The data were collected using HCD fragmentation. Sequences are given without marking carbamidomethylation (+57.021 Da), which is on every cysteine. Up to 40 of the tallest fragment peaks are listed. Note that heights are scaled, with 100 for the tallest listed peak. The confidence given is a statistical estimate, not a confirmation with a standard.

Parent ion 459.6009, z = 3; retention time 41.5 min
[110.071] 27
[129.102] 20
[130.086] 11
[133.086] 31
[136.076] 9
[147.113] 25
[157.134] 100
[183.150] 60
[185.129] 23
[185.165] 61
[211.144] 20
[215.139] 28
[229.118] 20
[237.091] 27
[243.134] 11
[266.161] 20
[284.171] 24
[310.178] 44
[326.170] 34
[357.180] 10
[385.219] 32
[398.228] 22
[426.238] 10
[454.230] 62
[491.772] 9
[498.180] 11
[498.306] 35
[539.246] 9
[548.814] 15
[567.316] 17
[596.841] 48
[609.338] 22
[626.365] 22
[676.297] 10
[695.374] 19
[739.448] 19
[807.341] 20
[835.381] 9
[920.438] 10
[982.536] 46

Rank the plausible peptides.
ALPLDQLQITHK (confidence 99%)

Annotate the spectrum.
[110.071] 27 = imm H
[129.102] 20 = y1-H2O
[130.086] 11 = y1-NH3
[133.086] 31 = unknown
[136.076] 9 = unknown
[147.113] 25 = y1
[157.134] 100 = a2
[183.150] 60 = internal-LP-CO
[185.129] 23 = b2
[185.165] 61 = unknown
[211.144] 20 = internal-LP
[215.139] 28 = internal-IT
[229.118] 20 = internal-LD
[237.091] 27 = unknown
[243.134] 11 = unknown
[266.161] 20 = y2-H2O
[284.171] 24 = y2
[310.178] 44 = unknown
[326.170] 34 = internal-PLD
[357.180] 10 = internal-LDQ
[385.219] 32 = y3
[398.228] 22 = y10 3+
[426.238] 10 = unknown
[454.230] 62 = internal-PLDQ
[491.772] 9 = y8 2+
[498.180] 11 = unknown
[498.306] 35 = y4
[539.246] 9 = unknown
[548.814] 15 = unknown
[567.316] 17 = internal-PLDQL
[596.841] 48 = y10 2+
[609.338] 22 = y5-NH3
[626.365] 22 = y5
[676.297] 10 = unknown
[695.374] 19 = internal-PLDQLQ
[739.448] 19 = y6
[807.341] 20 = unknown
[835.381] 9 = unknown
[920.438] 10 = unknown
[982.536] 46 = y8